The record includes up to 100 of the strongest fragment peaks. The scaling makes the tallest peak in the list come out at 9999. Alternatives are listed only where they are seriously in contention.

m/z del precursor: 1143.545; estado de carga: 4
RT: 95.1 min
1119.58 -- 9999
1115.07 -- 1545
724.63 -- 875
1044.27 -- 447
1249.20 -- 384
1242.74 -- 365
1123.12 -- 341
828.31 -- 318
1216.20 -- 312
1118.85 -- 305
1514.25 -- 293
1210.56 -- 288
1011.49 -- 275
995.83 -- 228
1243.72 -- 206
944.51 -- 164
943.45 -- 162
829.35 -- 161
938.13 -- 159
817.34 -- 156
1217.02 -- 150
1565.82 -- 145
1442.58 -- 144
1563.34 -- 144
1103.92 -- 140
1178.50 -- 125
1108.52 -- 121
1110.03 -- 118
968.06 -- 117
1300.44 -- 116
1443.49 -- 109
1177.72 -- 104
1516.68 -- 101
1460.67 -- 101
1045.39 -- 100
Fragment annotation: y7 at 828.31, y23^2 at 1242.74, b9^2 at 724.63, b15-H3PO4^2 at 995.83, b31-H3PO4^3 at 1216.20, y7 iso1 at 829.35
Leading candidate: (+229.16)-ESESEAK(+229.16)LDGETAS(+79.97)DSESRAETAPLPTSVDDTPEVLNR (speculative) or (+229.16)-ESESEAK(+229.16)LDGET(+79.97)ASDSESRAETAPLPTSVDDTPEVLNR (speculative) or (+229.16)-ES(+79.97)ESEAK(+229.16)LDGETASDSESRAETAPLPTSVDDTPEVLNR (speculative) or (+229.16)-ESES(+79.97)EAK(+229.16)LDGETASDSESRAETAPLPTSVDDTPEVLNR (speculative)
Too few site-determining ions to place the modification firmly.
Neutral mass: 4570.151 Da

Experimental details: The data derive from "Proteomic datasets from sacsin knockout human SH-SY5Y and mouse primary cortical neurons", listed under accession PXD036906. The specimen is from Mus musculus. Lysates acetone precipitated, reduced, alkylated, trypsin digested, TMT labelled and mixed, high pH reversed-phase fractionated into 24 concatenated fractions; nanoLC C18 on Orbitrap Fusion Lumos in SPS-MS3 mode. Cleavage enzyme: trypsin. The experiment used CID for fragmentation. Fragment m/z values are accurate only to about 0.5.